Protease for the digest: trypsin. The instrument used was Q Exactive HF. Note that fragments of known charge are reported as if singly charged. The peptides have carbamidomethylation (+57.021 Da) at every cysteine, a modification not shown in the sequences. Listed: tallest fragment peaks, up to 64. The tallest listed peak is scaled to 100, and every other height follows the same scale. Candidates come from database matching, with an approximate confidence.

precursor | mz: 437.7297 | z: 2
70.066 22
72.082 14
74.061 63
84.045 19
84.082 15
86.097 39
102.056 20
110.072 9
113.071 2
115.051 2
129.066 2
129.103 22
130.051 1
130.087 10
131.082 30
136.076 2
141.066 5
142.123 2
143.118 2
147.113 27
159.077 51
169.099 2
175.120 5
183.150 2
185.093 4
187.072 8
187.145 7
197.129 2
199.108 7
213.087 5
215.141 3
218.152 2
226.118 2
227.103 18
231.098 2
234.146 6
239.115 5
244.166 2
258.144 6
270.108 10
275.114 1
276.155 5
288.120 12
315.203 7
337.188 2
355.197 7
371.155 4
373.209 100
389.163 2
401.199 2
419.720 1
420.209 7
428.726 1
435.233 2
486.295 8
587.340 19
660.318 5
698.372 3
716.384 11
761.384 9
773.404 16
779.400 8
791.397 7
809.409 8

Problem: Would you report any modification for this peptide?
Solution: Modifications to report: none.

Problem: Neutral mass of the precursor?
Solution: Neutral mass: 873.445 Da; formula: (m/z − 1.00728) × 2.

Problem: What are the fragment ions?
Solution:
ion	m/z
y1 +K	147.113
y2 +E	276.155
y3 +P	373.209
y4 +L	486.295
y5 +T	587.340
y6 +E	716.384
y7 +G	773.404
b2 +TG	159.077
b3 +E	288.120
b4 +T	389.163
y1-H2O	129.103
y1-NH3	130.087
y2-H2O	258.144
y3-H2O	355.197
y6-H2O	698.372
b2-H2O	141.066
b3-H2O	270.108
b4-H2O	371.155
a1	74.061
a2	131.082
p-H2O^2	428.726
int GE	187.072
int TL-CO	187.145
int TL-H2O	197.129
int PE-CO	199.108
int ET-H2O	213.087
int TL	215.141
int PE	227.103
int ET	231.098
immonium P	70.066
immonium E-H2O	84.045
immonium K-NH3	84.082
immonium L/I	86.097
immonium E	102.056

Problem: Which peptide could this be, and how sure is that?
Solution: TGETLPEK - very strong

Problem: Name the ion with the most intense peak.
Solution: The ion y3 gives the peak at m/z 373.209; it corresponds to the last 3 residues (PEK), charge 1+.

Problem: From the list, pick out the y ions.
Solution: y1, y2, y3, y4, y5, y6 and y7.